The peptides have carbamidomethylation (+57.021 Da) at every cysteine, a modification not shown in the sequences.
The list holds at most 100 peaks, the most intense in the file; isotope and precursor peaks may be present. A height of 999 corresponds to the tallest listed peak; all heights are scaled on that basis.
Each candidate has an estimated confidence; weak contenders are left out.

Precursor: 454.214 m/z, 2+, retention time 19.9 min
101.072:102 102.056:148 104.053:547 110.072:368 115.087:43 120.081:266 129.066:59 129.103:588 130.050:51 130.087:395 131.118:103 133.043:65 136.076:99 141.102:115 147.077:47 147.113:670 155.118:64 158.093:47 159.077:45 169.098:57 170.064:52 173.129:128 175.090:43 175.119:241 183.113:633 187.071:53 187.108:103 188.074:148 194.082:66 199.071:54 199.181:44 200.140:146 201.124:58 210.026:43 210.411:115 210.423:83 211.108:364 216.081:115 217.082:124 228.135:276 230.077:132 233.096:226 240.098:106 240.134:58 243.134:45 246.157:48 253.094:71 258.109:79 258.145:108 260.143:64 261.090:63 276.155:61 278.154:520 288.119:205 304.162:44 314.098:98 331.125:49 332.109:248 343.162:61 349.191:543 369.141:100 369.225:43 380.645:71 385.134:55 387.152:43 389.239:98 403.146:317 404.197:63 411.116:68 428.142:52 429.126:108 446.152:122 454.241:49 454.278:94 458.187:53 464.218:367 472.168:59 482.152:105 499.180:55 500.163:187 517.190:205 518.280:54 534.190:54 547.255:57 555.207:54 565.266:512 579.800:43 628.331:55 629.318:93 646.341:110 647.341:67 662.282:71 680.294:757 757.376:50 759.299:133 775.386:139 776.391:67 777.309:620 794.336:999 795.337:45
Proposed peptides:
* LNDTDAMK, 99%
Mods: none; Molecular formula: C36H62N10O15S; Cleavages seen: 7 of 7; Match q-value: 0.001; Precursor neutral mass: 906.413 Da
Peak assignments: 147.113 [y1] | 278.154 [y2] | 349.191 [y3] | 464.218 [y4] | 565.266 [y5] | 680.294 [y6] | 794.336 [y7] | 228.135 [b2] | 343.162 [b3] | 129.103 [y1-H2O] | 130.087 [y1-NH3] | 260.143 [y2-H2O] | 547.255 [y5-H2O] | 662.282 [y6-H2O] | 777.309 [y7-NH3] | 211.108 [b2-NH3] | 200.140 [a2] | 159.077 [int DA-CO] | 187.071 [int DA] | 199.071 [int DT-H2O] | 217.082 [int DT] | 230.077 [int ND] | 288.119 [int TDA] | 314.098 [int DTD-H2O] | 331.125 [int NDT] | 332.109 [int DTD] | 403.146 [int DTDA] | 446.152 [int NDTD] | 104.053 [Imm-M] | 795.337 [y7 iso1]

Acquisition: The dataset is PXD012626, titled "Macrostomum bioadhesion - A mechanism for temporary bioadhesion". Sample from Macrostomum lignano. The sample: strain: DV1; material: tail tissue; extract: deglycosylated. Enzyme used for proteolysis: trypsin. These are HCD spectra acquired on Q Exactive.